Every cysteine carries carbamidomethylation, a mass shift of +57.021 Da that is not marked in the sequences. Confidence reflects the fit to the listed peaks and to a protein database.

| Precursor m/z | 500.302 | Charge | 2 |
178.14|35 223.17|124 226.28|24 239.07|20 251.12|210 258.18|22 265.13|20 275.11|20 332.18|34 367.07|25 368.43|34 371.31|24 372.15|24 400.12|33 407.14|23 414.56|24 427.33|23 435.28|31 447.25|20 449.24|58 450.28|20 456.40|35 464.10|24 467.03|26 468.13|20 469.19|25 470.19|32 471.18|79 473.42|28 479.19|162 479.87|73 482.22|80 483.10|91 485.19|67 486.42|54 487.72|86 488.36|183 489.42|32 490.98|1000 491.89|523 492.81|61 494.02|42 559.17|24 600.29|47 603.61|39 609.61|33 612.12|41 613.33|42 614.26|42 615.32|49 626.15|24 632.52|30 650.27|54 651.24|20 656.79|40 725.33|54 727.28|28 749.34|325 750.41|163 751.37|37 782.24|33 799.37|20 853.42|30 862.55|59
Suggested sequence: HIVYVIQK
Probability correct: 0.99
Could also be: nothing close
PTMs: none
Elemental formula: C48H78N12O11
Calculated monoisotopic mass: 998.5913 Da
Explained intensity: 44%
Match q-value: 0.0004
Neutral mass: 998.589 Da
Peak annotations:
mz,ion
275.11,y2
650.27,y5
749.34,y6
862.55,y7
251.12,b2
725.33,b6
853.42,b7
470.19,y4-NH3
332.18,b3-H2O
223.17,a2
490.98,precursor-H2O++
651.24,y5 13C
750.41,y6 13C

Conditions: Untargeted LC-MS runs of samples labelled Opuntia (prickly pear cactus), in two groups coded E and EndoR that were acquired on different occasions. Peptides were produced with trypsin as the protease. Fragmentation = CID. The fragment scans are low resolution (about ±0.5 m/z).